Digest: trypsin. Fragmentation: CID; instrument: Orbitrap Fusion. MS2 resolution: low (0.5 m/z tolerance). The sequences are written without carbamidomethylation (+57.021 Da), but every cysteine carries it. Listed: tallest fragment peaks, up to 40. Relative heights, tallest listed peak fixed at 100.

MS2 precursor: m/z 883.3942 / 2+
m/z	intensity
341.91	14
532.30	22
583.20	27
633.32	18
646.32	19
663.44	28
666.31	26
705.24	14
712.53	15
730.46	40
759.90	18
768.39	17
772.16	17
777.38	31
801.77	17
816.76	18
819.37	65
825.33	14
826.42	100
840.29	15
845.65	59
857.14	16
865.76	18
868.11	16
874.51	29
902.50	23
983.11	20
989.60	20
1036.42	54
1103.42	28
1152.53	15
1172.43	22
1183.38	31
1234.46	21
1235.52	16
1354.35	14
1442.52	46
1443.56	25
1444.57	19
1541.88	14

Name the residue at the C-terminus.
Residue: lysine (K).

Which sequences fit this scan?
SHVAHMNSGDFYGSEK, probability 0.99

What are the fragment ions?
- 583.20: y(5)+
- 730.46: y(6)+
- 845.65: y(7)+
- 902.50: y(8)+
- 989.60: y(9)+
- 1103.42: y(10)+
- 1234.46: y(11)+
- 1442.52: y(13)+
- 1541.88: y(14)+
- 840.29: y(15)++
- 532.30: b(5)+
- 663.44: b(6)+
- 777.38: b(7)+
- 1036.42: b(10)+
- 1183.38: b(11)+
- 874.51: parent-H2O++
- 1235.52: y(11)+ M+1
- 1443.56: y(13)+ M+1

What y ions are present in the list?
y5, y6, y7, y8, y9, y10, y11, y13, y14 and y15.

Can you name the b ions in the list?
b5, b6, b7, b10 and b11.